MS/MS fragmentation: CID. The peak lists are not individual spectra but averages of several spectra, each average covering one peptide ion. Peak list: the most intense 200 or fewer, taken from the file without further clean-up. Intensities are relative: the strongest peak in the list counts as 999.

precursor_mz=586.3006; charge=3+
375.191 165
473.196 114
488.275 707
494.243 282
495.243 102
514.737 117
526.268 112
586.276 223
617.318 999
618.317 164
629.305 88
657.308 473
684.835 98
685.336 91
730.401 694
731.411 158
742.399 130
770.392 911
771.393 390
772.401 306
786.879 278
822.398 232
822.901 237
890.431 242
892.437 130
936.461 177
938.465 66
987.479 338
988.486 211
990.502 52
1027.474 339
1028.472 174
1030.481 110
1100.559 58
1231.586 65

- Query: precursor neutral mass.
  The neutral mass is 1755.880 Da, from (m/z − 1.00728) × 3.

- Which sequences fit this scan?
  LAFGHMLPC(cam)LELAER - 99%

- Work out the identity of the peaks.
  617.318	y5
770.392	b7
488.275	y4
730.401	y6
657.308	b6
771.393	b7 13C
1027.474	b9
987.479	y8
772.401	b7 13C2
494.243	y8++
786.879	y13++
890.431	y7
822.901	y14++ 13C
822.398	y14++
988.486	y8 13C
1028.472	b9 13C
375.191	y3
618.317	y5 13C
731.411	y6 13C
742.399	a7
473.196	int. FGHM
526.268	b5
684.835	y11++
685.336	y11++ 13C
629.305	a6
1231.586	y10
1100.559	y9

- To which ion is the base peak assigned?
  m/z 617.318: y5, the last 5 residues (ELAER), charge 1+.

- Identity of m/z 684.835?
  m/z 684.835 is y11++: the last 11 residues (HMLPCLELAER), charge 2+.

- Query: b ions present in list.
  b5, b6, b7 and b9.